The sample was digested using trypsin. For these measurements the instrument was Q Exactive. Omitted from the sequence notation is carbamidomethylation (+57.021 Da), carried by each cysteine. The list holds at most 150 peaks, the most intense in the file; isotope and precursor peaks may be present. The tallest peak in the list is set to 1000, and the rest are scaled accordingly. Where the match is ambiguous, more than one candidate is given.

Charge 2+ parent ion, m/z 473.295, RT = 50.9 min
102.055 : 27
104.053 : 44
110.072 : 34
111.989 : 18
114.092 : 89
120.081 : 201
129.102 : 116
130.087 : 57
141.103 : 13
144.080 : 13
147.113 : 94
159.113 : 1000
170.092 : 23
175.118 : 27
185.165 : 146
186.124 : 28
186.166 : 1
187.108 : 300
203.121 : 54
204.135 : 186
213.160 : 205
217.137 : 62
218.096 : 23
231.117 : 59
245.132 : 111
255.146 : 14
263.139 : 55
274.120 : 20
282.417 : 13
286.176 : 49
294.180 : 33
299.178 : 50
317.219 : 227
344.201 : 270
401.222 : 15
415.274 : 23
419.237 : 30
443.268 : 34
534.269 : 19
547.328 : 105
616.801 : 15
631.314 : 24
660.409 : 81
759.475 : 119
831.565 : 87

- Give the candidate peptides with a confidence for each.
  SVVLMVLGK [0.99]

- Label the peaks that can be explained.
  147.113 (y_1); 204.135 (y_2); 317.219 (y_3); 547.328 (y_5); 660.409 (y_6); 759.475 (y_7); 187.108 (b_2); 286.176 (b_3); 129.102 (y_1-H2O); 130.087 (y_1-NH3); 186.124 (y_2-H2O); 159.113 (a_2); 185.165 (internal-VL-CO); 203.121 (internal-MV-CO); 213.160 (internal-VL); 217.137 (internal-LM-CO); 231.117 (internal-MV); 245.132 (internal-LM); 344.201 (internal-VLM); 401.222 (internal-MVLG); 443.268 (internal-VVLM); 104.053 (Imm-M); 186.166 (internal-VL-CO iso1)